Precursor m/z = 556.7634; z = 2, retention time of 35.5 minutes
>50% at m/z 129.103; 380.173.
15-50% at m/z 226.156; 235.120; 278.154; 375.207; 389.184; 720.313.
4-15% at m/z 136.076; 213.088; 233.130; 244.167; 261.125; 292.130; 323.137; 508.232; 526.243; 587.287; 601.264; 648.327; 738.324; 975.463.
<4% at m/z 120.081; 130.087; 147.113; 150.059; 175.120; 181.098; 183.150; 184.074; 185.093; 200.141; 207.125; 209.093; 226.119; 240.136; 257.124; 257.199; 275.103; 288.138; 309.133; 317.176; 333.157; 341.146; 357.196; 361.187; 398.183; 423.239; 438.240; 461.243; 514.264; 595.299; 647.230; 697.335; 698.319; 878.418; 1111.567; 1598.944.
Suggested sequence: HPYQPDPKM (confidence 99%)
Molecular formula: C50H73N13O14S | Error: +0.2 ppm | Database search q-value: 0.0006 | Source protein: E3 SUMO-protein ligase CBX4 (CBX4, O00257) | Position in protein: 160-168
Ions assigned: {"136.076": "imm. Y", "150.059": "y1", "185.093": "internal PD-CO", "207.125": "a2", "213.088": "internal PD", "226.119": "internal QP", "226.156": "internal PK", "235.120": "b2", "261.125": "y2-NH3", "278.154": "y2", "292.130": "internal YQ", "341.146": "internal QPD", "357.196": "y3-H2O", "375.207": "y3", "380.173": "b3-H2O", "389.184": "internal PYQ", "398.183": "b3", "438.240": "internal PDPK", "508.232": "b4-H2O", "526.243": "b4", "587.287": "y5", "601.264": "internal PYQPD", "697.335": "y6-H2O", "698.319": "y6-NH3", "720.313": "b6-H2O", "738.324": "b6", "878.418": "y7", "975.463": "y8"}

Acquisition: Taxon: Homo sapiens. The sample: material: lung tumor tissue; clinical group: non-small cell lung carcinoma; extract: MHC class I immunoprecipitation (W6/32), eluted peptides. Which protease was used? None; the peptides were measured undigested. Measured on orbitrap.